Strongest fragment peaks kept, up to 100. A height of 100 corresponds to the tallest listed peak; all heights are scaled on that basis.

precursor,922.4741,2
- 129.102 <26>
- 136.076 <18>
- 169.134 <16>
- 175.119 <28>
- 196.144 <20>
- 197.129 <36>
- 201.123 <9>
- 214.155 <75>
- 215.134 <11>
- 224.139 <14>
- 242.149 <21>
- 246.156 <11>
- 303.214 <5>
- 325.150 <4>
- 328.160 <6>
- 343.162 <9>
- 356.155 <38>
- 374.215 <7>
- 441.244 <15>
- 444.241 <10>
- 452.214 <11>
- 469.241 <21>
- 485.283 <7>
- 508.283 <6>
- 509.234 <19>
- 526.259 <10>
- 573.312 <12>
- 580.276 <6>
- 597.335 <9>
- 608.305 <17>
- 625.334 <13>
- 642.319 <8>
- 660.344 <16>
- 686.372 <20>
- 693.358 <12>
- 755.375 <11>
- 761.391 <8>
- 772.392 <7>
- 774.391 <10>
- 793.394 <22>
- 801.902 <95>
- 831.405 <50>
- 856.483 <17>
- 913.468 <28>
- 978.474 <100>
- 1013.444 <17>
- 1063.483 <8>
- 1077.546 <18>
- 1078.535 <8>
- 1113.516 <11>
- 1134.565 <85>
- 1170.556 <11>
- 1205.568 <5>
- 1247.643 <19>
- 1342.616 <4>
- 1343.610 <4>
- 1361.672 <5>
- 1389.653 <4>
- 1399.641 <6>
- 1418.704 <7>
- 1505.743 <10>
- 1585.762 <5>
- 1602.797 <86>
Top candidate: QIPSGNLGVFGNSGAAQAR [99%]
Error: -0.0 ppm
Taxon: Mus musculus
Order taken from the database: Q1-I2, G14-A16
Fragment ions: 175.119 [y1+], 246.156 [y2+], 374.215 [y3+], 573.312 [y6+], 660.344 [y7+], 774.391 [y8+], 831.405 [y9+], 978.474 [y10+], 1077.546 [y11+], 1134.565 [y12+], 1247.643 [y13+], 1361.672 [y14+], 1418.704 [y15+], 1505.743 [y16+], 1602.797 [y17+], 801.902 [y17++], 242.149 [b2+], 1585.762 [y17-NH3+], 793.394 [y17-NH3++], 224.139 [b2-H2O+], 580.276 [b6-NH3+], 693.358 [b7-NH3+], 214.155 [a2+], 913.468 [prec-H2O++], 328.160 [internal GAAQ], 356.155 [internal PSGN], 469.241 [internal PSGNL], 526.259 [internal PSGNLG]

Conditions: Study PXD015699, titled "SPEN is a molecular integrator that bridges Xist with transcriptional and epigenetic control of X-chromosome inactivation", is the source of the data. Sample organism: Mus musculus. Experimental condition: material: nuclear extract; extract: GFP-trap immunoprecipitate. Cleavage enzyme: trypsin. The fragmentation method was HCD, and the measurements were made on Q Exactive HF-X.